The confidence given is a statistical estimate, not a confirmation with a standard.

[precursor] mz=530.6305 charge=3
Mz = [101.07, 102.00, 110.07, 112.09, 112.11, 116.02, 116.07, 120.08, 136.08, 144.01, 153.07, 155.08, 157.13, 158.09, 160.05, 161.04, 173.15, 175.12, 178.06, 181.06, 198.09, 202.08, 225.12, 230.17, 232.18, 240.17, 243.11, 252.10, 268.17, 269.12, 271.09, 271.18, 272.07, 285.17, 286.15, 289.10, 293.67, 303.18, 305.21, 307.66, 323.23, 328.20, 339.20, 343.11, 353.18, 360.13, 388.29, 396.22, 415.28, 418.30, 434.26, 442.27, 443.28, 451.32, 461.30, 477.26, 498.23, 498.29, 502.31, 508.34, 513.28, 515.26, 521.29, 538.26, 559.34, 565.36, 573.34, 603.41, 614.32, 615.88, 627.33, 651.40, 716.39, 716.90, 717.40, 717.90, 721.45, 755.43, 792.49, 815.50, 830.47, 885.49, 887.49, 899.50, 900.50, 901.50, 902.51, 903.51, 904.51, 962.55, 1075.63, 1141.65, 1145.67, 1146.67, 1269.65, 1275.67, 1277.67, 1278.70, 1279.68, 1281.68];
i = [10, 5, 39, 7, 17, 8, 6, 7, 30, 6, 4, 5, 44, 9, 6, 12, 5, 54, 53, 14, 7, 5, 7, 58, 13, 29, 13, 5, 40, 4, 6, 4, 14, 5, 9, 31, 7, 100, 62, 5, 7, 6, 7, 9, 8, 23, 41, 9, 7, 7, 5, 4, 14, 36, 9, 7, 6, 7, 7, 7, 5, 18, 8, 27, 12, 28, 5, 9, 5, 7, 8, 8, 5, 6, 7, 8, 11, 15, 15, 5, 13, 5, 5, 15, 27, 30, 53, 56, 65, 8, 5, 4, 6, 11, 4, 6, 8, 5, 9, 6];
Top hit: C[Carbamidomethyl]QALGLK[TMTpro]PDQR
Match probability: 0.99
Monoisotopic mass: 1588.8680 Da | Precursor mass error: +1.0 ppm | Explained intensity: 26% | Bond coverage: 6 of 10 | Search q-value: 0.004 | Stretches of unproven order: C1-Q2, G5-K7, P8-D9
What each peak is: 303.18 y2, 305.21 whole tag, 175.12 y1, 289.10 b2, 360.13 b3, 515.26 y4, 272.07 b2-NH3, 559.34 y7^2, 101.07 immonium Q, 286.15 y2-NH3, 343.11 b3-NH3, 158.09 y1-NH3, 603.41 internal GLK[TMTpro], 651.40 y9^2, 615.88 y8^2, 112.09 immonium R-NH3, 271.09 b2-H2O, 498.23 y4-NH3, 1075.63 b7, 285.17 y2-H2O

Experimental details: Material from Arabidopsis thaliana was analysed. Sample conditions: material: seedlings; medium: MS solid medium. The digest was prepared with trypsin. Recorded with HCD fragmentation (instrument: Q Exactive HF).